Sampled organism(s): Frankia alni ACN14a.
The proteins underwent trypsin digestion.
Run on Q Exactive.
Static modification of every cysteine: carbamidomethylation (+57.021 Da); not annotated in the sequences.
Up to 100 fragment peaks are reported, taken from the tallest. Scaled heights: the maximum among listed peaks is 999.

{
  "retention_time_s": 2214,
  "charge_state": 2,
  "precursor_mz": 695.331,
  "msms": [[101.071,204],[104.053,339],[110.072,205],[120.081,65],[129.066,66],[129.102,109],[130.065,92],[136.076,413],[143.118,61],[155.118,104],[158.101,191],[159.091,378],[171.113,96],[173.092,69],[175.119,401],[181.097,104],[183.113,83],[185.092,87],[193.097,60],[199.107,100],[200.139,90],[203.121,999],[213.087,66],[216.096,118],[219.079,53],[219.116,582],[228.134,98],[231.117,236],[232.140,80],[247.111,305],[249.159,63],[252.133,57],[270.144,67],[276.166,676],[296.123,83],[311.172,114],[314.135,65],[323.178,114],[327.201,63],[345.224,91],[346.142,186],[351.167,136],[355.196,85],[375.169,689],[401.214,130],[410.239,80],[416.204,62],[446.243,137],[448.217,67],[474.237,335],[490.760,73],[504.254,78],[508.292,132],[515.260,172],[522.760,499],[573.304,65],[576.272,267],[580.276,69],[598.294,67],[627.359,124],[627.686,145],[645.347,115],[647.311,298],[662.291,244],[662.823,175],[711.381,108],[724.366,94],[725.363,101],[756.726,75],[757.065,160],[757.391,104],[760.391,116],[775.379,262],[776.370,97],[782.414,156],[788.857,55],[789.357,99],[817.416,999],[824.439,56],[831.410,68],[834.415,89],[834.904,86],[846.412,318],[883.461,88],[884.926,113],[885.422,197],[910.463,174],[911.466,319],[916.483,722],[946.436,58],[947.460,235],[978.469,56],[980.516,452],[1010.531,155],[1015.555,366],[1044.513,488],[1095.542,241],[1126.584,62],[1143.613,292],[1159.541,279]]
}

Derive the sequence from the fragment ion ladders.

A neutral mass of 1388.647 Da follows from the precursor at m/z 695.331 with charge 2+.

y series, C-terminal residue first, counted from water plus a proton (19.018):
y1 175.119: +156.101 = R
y3 401.214: +226.095 = possibly E + P (order not shown)
y4 515.260: +114.046 = N
y5 662.291: +147.031 = M(+15.99)
y6 775.379: +113.088 = L/I
y7 846.412: +71.033 = A
y8 947.460: +101.048 = T
y9 1044.513: +97.053 = P
y10 1159.541: +115.028 = D
Interval from the last y ion to the full peptide (MH+): 230.11 = possibly M + V (order not shown)

b ladder from the N-terminus, baseline proton = 1.007:
b2 231.117: +230.110 = possibly E + T, or M + V (order not shown)
b3 346.142: +115.025 = D

These steps get as far as (230.110 Da)DPTALM(ox)N(226.095 Da)R, leaving the gaps open. L = Leu or Ile.

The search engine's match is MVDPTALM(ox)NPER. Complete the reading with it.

Gap 230.110 -> MV (230.109)
Gap 226.095 -> PE (226.095)
The peptide's calculated mass is 1388.643 Da.

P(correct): 0.99
Annotation:
mz,ion
175.119,y1 +R
401.214,y3 +PE
515.260,y4 +N
662.291,y5 +M(ox)
775.379,y6 +L
846.412,y7 +A
947.460,y8 +T
474.237,y8^2
1044.513,y9 +P
522.760,y9^2
1159.541,y10 +D
580.276,y10^2
231.117,b2 +MV
346.142,b3 +D
598.294,y5-CH4SO
711.381,y6-CH4SO
782.414,y7-CH4SO
883.461,y8-CH4SO
980.516,y9-CH4SO
490.760,y9-CH4SO^2
1095.542,y10-CH4SO
203.121,a2
252.133,internal-PTA-H2O
270.144,internal-PTA
296.123,internal-DPT-H2O
314.135,internal-DPT
375.169,internal-LM(ox)N
104.053,imm(M)